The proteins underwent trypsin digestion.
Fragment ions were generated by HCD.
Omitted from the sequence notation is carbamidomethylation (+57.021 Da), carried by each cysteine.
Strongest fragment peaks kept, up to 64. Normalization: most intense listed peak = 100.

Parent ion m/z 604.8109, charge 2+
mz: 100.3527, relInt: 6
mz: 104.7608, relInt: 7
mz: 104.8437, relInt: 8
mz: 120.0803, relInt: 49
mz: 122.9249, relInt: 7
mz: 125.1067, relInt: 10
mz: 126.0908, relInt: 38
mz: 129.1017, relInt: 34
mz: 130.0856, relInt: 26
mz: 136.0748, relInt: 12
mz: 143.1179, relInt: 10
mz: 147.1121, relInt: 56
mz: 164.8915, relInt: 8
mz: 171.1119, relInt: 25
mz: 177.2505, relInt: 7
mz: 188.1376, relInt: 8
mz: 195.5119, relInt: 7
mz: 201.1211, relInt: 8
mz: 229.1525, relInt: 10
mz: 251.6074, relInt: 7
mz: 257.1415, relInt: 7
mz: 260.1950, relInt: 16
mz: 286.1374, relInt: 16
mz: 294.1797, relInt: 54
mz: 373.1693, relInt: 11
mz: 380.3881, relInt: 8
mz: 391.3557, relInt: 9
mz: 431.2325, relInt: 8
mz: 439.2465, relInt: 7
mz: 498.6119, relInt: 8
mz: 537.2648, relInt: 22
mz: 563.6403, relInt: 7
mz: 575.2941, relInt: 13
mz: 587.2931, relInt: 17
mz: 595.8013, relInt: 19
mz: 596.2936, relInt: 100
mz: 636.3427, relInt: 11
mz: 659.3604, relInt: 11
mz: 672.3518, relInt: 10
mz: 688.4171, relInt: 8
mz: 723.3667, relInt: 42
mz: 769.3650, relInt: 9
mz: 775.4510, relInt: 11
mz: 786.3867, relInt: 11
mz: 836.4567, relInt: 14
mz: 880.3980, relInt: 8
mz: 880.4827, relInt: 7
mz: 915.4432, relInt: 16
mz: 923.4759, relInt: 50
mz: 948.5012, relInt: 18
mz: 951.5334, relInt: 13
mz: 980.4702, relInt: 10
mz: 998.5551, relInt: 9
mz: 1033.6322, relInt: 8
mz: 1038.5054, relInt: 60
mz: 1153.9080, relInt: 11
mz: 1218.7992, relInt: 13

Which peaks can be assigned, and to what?
y1 = 147.1121, y2 = 294.1797, y4 = 537.2648, y6 = 723.3667, y7 = 836.4567, y8 = 923.4759, y9 = 1038.5054, b1 = 171.1119, b2 = 286.1374, b3 = 373.1693, b6 = 672.3518, b7 = 786.3867, b8 = 915.4432, y1-H2O = 129.1017, y1-NH3 = 130.0856, b7-NH3 = 769.3650, a1 = 143.1179, precursor-H2O++ = 595.8013, precursor-NH3++ = 596.2936, int. SL = 201.1211, imm. F = 120.0803

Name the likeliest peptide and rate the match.
1. (ac)-KDSLSVNEFK - firm

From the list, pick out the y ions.
y1, y2, y4, y6, y7, y8 and y9.

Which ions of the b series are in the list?
b1, b2, b3, b6, b7 and b8.

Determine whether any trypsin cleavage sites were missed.
The count is 1, after K1.